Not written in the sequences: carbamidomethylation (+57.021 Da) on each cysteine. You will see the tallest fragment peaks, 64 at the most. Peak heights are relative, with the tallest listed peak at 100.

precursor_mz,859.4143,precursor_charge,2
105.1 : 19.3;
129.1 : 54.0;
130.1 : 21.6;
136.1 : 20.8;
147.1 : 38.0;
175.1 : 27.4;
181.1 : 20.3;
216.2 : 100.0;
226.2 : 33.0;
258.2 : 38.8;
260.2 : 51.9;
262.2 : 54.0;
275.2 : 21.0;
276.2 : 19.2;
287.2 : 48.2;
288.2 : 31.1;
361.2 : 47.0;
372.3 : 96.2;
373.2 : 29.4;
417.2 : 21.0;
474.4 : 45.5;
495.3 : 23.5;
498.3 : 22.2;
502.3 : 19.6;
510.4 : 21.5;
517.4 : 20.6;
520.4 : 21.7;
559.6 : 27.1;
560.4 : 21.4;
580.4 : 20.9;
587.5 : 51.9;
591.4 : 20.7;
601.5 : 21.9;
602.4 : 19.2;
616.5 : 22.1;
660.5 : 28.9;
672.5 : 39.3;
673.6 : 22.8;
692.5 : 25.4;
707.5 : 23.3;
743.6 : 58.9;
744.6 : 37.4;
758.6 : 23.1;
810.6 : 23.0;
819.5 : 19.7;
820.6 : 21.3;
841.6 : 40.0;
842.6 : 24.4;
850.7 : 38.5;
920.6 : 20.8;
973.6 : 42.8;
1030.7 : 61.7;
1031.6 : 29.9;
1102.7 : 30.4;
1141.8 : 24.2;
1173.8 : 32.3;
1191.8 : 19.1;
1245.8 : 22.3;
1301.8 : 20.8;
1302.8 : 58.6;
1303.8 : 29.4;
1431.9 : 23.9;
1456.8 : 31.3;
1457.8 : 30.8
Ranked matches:
* SQAEGSQGDN(deam)GVLLVDK | good
Chemical formula: C70H116N20O30 | Calculated monoisotopic mass: 1716.8166 Da | Intensity explained: 44% | Bond coverage: 12 of 16 | Precursor neutral mass: 1716.814 Da
Fragment assignments: y1 147.1, y2 262.2, y3 361.2, y4 474.4, y5 587.5, y7 743.6, y9 973.6, y10 1030.7, y12 1245.8, y13 1302.8, y14 1431.9, b2 216.2, b3 287.2, b15 1456.8, y1-H2O 129.1, y14-H2O^2 707.5, a7 660.5, parent-H2O^2 850.7, y10 M+1 1031.6, y13 M+1 1303.8, b15 M+1 1457.8

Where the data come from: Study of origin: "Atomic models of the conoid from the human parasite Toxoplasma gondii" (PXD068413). The sample originates from Toxoplasma gondii. Digest: trypsin. What were the spectra measured on? Orbitrap Eclipse. Fragment m/z values are accurate only to about 0.5.